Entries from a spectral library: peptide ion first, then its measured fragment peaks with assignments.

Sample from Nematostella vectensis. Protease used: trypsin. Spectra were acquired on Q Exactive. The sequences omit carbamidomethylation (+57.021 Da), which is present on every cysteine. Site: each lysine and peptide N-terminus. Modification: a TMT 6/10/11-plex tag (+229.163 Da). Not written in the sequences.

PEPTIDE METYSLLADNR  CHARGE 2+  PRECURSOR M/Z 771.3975
{110.071, 22},{112.087, 5} = Imm-R-NH3,{136.075, 10} = Imm-Y,{140.047, 6}
{175.118, 22} = y1,{176.159, 9},{188.159, 6},{210.087, 4}
{230.170, 60} = tag ion,{233.128, 16},{237.134, 4},{238.081, 13}
{248.180, 8},{255.108, 5},{261.123, 8},{272.134, 21} = y2-NH3
{285.118, 6},{289.161, 100} = y2,{330.143, 6},{333.215, 9} = a1
{337.149, 13},{348.154, 6},{358.227, 7},{361.209, 12} = b1
{376.274, 27},{393.233, 6},{400.229, 4},{446.214, 5}
{462.257, 4} = a2,{474.208, 18},{487.305, 5},{490.252, 14} = b2
{504.333, 15},{507.275, 11},{520.323, 5},{573.276, 18}
{578.348, 4},{591.299, 11} = b3,{605.380, 21},{606.339, 5}
{630.297, 14},{715.386, 7},{736.420, 9},{743.381, 24}
{754.359, 10} = b4,{788.423, 4} = y7,{823.375, 9} = b5-H2O,{823.444, 17}
{841.393, 19} = b5,{856.464, 26},{894.489, 8},{926.480, 4} = a6
{936.468, 7} = b6-H2O,{954.477, 17} = b6,{1052.533, 10} = y9,{1067.563, 10} = b7
{1138.598, 4} = b8,{1181.576, 9} = y10,{1253.624, 18} = b9,{1312.613, 5}
{1366.624, 7},{1383.645, 12},{1384.646, 32},{1523.758, 5}
Match confidence: very strong, 99%

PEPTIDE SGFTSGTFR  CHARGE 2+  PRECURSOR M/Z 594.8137
{110.071, 9},{112.087, 17} = Imm-R-NH3,{113.071, 5},{115.086, 8}
{116.070, 7},{120.081, 63} = Imm-F,{157.108, 4} = y1-H2O,{158.092, 25} = y1-NH3
{175.118, 71} = y1,{176.159, 11},{188.159, 13},{190.097, 14}
{221.128, 8} = internal-FT-CO,{228.097, 4},{230.169, 66} = tag ion,{249.122, 4} = internal-FT
{288.133, 4},{289.206, 10} = a1,{303.176, 4},{305.160, 19} = y2-NH3
{317.201, 13} = b1,{322.186, 6} = y2,{337.178, 9},{346.183, 4}
{374.222, 9} = b2,{376.275, 5},{390.232, 4},{406.208, 4} = y3-NH3
{445.295, 4},{463.228, 4} = y4-NH3,{480.253, 5} = y4,{484.753, 4}
{493.296, 11} = a3,{521.291, 18} = b3,{561.839, 4},{567.286, 6} = y5
{572.798, 24},{578.311, 3},{579.807, 7},{585.807, 20} = precursor-H2O 2+
{604.325, 3} = b4-H2O,{622.337, 19} = b4,{668.333, 7} = y6,{681.374, 5} = a5
{691.360, 3} = b5-H2O,{709.369, 13} = b5,{748.379, 4} = b6-H2O,{766.391, 24} = b6
{780.461, 11},{813.416, 7},{823.408, 9},{839.442, 18} = a7
{849.427, 12} = b7-H2O,{867.437, 30} = b7,{872.424, 18} = y8,{959.454, 19}
{986.508, 4} = a8,{987.462, 10},{1012.478, 4},{1013.473, 18}
{1014.505, 7} = b8,{1030.491, 43},{1031.488, 100},{1031.594, 4}
Match confidence: very strong, 99%

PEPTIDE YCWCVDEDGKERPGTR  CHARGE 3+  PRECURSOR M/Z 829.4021
{112.087, 11} = Imm-R-NH3,{133.043, 6} = Imm-C(cam),{157.108, 10} = y1-H2O,{158.136, 20}
{175.118, 31} = y1,{176.159, 23},{188.159, 15},{230.169, 100} = tag ion
{347.116, 4} = internal-CW,{365.237, 16} = a1,{376.275, 5},{393.232, 28} = b1
{413.211, 4} = y4-NH3,{430.239, 36} = y4,{477.322, 4},{525.268, 7} = a2
{553.262, 18} = b2,{556.328, 9} = y8-H2O 2+,{586.340, 13} = y5,{646.337, 4}
{711.346, 6} = a3,{739.340, 8} = b3,{777.025, 5},{808.719, 4}
{809.056, 13},{817.390, 4},{820.897, 6},{823.397, 25} = precursor-H2O 3+
{871.374, 5} = a4,{899.370, 10} = b4,{973.559, 23},{998.439, 5} = b5
{1069.627, 12},{1085.634, 7},{1112.635, 28} = y8-NH3,{1113.466, 37} = b6
{1129.660, 92} = y8,{1155.528, 4},{1164.534, 13},{1217.630, 8}
{1226.674, 4} = y9-H2O,{1242.507, 5} = b7,{1244.687, 10} = y9,{1313.697, 6}
{1355.718, 16} = y10-H2O,{1357.534, 28} = b8,{1373.728, 30} = y10,{1500.737, 7}
{1657.775, 72},{1900.852, 8} = b11,{2056.952, 5} = b12,{2093.966, 5} = y15
{2171.952, 5},{2267.045, 4},{2285.053, 5},{2294.032, 8}
{2311.050, 18},{2329.065, 35},{2378.165, 5},{2395.182, 4}
{2426.156, 27},{2442.163, 7},{2451.161, 14},{2469.174, 81}
Match confidence: very strong, 99%

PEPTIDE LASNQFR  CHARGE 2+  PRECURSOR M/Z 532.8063
{101.071, 9} = Imm-Q,{101.115, 5},{110.071, 23},{112.087, 16} = Imm-R-NH3
{114.066, 6},{115.086, 9},{116.070, 11},{120.081, 31} = Imm-F
{132.073, 4},{157.108, 3} = y1-H2O,{158.092, 32} = y1-NH3,{175.118, 100} = y1
{176.159, 11},{188.159, 12},{190.097, 6},{229.129, 10}
{230.169, 84} = tag ion,{243.108, 4},{246.155, 4},{301.243, 15}
{305.090, 5},{308.186, 7},{315.258, 11} = a1,{322.186, 5} = y2
{329.237, 13},{343.253, 15} = b1,{376.274, 4},{414.290, 19} = b2
{483.312, 3} = b3-H2O,{489.266, 5},{501.322, 14} = b3,{523.767, 5}
{546.289, 8},{547.260, 4} = y4-NH3,{576.286, 5},{587.370, 3} = a4
{597.353, 7} = b4-H2O,{605.325, 9},{609.312, 10},{615.310, 6}
{615.364, 22} = b4,{632.390, 5},{633.320, 38},{651.319, 7} = y5
{715.427, 7} = a5,{722.355, 22} = y6,{736.317, 20},{743.422, 20} = b5
{761.376, 5},{791.404, 15},{801.390, 3},{819.399, 17}
{828.443, 4},{835.381, 7},{835.451, 10},{889.395, 6}
{889.458, 6},{906.414, 15},{906.478, 23},{907.414, 60}
{907.477, 55},{908.438, 3},{909.486, 12},{1046.604, 6}
Match confidence: very strong, 99%